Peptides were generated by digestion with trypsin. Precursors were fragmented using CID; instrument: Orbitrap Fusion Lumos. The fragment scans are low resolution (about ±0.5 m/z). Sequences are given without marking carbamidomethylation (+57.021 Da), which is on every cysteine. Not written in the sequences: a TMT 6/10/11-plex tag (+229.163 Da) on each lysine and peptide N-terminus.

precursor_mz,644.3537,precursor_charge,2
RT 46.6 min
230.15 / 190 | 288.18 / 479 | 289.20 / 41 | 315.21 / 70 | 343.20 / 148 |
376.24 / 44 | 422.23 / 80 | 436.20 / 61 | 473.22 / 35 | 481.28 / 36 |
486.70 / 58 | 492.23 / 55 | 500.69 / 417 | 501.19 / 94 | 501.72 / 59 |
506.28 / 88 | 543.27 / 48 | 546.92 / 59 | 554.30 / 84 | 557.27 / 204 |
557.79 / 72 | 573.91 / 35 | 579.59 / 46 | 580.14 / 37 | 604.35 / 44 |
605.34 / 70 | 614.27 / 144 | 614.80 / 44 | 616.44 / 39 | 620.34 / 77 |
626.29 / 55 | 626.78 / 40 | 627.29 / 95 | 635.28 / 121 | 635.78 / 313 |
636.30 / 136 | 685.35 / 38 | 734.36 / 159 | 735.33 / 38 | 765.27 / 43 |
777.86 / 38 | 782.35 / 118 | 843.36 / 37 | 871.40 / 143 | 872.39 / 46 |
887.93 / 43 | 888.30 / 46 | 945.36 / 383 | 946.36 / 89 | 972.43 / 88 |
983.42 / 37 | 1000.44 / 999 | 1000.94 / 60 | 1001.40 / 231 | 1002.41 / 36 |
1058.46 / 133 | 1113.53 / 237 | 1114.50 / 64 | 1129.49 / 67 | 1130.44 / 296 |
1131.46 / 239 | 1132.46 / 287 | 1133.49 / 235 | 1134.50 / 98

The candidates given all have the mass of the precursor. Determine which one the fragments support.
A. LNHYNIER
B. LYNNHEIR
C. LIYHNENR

Chosen: B (LYNNHEIR).

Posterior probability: 0.99
What each peak is: 1000.44 (b6+); 288.18 (y2+); 500.69 (b6++); 945.36 (y7+); 635.78 (prec-H2O++); 1113.53 (b7+); 557.27 (b7++); 734.36 (b4+); 343.20 (b1+); 871.40 (b5+); 636.30 (prec-NH3++); 782.35 (y6+); 946.36 (y7+ iso1); 972.43 (a6+); 506.28 (b2+); 554.30 (y4+); 620.34 (b3+); 315.21 (a1+); 1114.50 (b7+ iso1); 872.39 (b5+ iso1); 765.27 (y6-NH3+); 735.33 (b4+ iso1); 983.42 (b6-NH3+); 473.22 (y7++)